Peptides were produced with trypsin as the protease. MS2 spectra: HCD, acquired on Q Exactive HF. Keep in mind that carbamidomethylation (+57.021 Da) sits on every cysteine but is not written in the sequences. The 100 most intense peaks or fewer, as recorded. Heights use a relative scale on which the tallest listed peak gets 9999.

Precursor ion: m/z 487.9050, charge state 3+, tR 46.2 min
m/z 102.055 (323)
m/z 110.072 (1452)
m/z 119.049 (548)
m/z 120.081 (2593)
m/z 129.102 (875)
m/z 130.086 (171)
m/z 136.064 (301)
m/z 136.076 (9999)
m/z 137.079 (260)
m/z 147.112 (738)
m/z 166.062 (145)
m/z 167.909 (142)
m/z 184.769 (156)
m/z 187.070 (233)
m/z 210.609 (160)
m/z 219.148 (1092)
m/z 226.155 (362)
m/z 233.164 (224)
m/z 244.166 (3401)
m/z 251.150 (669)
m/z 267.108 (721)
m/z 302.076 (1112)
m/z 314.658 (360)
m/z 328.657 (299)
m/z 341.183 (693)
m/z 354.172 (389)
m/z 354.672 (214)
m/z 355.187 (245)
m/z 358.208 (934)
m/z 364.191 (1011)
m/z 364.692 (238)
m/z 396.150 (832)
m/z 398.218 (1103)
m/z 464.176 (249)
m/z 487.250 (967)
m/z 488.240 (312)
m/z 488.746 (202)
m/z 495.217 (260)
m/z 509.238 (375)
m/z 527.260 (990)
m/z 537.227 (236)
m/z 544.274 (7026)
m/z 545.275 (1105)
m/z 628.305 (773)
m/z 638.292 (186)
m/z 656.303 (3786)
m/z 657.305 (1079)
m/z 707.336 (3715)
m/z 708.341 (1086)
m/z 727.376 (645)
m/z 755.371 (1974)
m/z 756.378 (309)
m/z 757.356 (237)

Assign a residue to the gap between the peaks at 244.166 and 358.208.
The residue matching the gap of 114.042 is asparagine (N), residue mass 114.043.

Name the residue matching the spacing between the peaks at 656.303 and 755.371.
Subtraction gives 99.068, which matches the residue mass of valine (V) (99.068).

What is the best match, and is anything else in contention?
FLHEEVYGENPK
Estimated confidence: 99%

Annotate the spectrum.
102.055 [immonium E] | 110.072 [immonium H] | 120.081 [immonium F] | 129.102 [y(1)-H2O] | 130.086 [y(1)-NH3] | 136.076 [immonium Y] | 137.079 [immonium Y 13C] | 147.112 [y(1)] | 187.070 [int(GE)] | 226.155 [y(2)-H2O] | 233.164 [a(2)] | 244.166 [y(2)] | 251.150 [int(LH)] | 267.108 [int(HE)] | 328.657 [b(5) 2+] | 341.183 [y(3)-NH3] | 354.172 [y(6) 2+] | 354.672 [y(6) 2+ 13C] | 358.208 [y(3)] | 396.150 [int(HEE)] | 398.218 [b(3)] | 464.176 [int(YGEN)] | 495.217 [int(HEEV)] | 509.238 [int(LHEE)] | 527.260 [b(4)] | 544.274 [y(5)] | 545.275 [y(5) 13C] | 628.305 [a(5)] | 638.292 [b(5)-H2O] | 656.303 [b(5)] | 657.305 [b(5) 13C] | 707.336 [y(6)] | 708.341 [y(6) 13C] | 727.376 [a(6)] | 755.371 [b(6)] | 756.378 [b(6) 13C]

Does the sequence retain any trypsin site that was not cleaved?
No site was missed.

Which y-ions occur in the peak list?
y1, y2, y3, y5 and y6.

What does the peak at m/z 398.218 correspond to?
At m/z 398.218: b(3), corresponding to the first 3 residues (FLH), charge 1+.

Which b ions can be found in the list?
b3, b4, b5 and b6.